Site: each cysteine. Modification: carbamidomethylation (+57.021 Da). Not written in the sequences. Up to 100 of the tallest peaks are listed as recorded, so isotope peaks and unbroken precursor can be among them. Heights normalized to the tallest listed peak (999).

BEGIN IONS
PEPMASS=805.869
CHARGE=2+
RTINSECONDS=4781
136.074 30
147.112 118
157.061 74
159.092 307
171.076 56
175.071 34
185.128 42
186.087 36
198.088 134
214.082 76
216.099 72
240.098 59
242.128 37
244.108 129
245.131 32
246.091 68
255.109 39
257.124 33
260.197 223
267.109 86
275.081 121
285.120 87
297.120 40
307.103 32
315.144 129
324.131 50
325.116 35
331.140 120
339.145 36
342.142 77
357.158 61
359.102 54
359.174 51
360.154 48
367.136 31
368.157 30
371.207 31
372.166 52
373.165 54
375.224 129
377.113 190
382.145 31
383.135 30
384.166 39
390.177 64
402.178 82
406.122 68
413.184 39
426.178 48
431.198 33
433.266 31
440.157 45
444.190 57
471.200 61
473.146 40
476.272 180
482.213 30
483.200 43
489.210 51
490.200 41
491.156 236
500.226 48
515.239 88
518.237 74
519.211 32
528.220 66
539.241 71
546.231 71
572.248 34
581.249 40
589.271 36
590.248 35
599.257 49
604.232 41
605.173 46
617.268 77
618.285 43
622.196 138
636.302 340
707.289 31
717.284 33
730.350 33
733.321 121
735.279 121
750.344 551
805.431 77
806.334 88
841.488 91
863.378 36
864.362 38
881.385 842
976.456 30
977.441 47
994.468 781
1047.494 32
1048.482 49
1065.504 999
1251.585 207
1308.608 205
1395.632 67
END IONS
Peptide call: GASSGWALMNCTDLK
Assignment confidence: 99%
Molecular formula: C67H107N19O23S2; Calculated monoisotopic mass: 1609.7229 Da; Matched intensity: 75%; Cleavages seen: 12 of 14
Identified fragments: 147.11 -> y1, 157.06 -> int(SS-H2O), 159.09 -> imm W, 175.07 -> int(SS), 185.13 -> int(AL), 198.09 -> b3-H2O, 216.10 -> b3, 244.11 -> int(GW), 245.13 -> int(LM), 246.09 -> int(MN), 260.20 -> y2, 275.08 -> int(NC), 285.12 -> b4-H2O, 315.14 -> int(GWA), 331.14 -> int(SGW), 342.14 -> b5-H2O, 359.10 -> int(CTD-H2O), 359.17 -> int(LMN), 360.15 -> b5, 371.21 -> int(WAL), 375.22 -> y3, 377.11 -> int(CTD), 402.18 -> int(SGWA), 406.12 -> int(MNC), 476.27 -> y4, 490.20 -> int(CTDL), 491.16 -> int(NCTD), 518.24 -> a6, 528.22 -> b6-H2O, 546.23 -> b6, 589.27 -> a7, 599.26 -> b7-H2O, 617.27 -> b7, 618.29 -> y5-H2O, 636.30 -> y5, 730.35 -> b8, 733.32 -> y6-NH3, 750.34 -> y6, 863.38 -> y7-H2O, 864.36 -> y7-NH3, 881.39 -> y7, 976.46 -> y8-H2O, 977.44 -> y8-NH3, 994.47 -> y8, 1047.49 -> y9-H2O, 1048.48 -> y9-NH3, 1065.50 -> y9, 1251.59 -> y10, 1308.61 -> y11, 1395.63 -> y12

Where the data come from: Experimental condition: organism: Cuerna striata; material: spermatostyles (pooled from several males); extract: SDS-PAGE gel slice, in-gel tryptic digest; fraction: gel slice 4. Enzyme: trypsin. MS instrument: Orbitrap Fusion Lumos.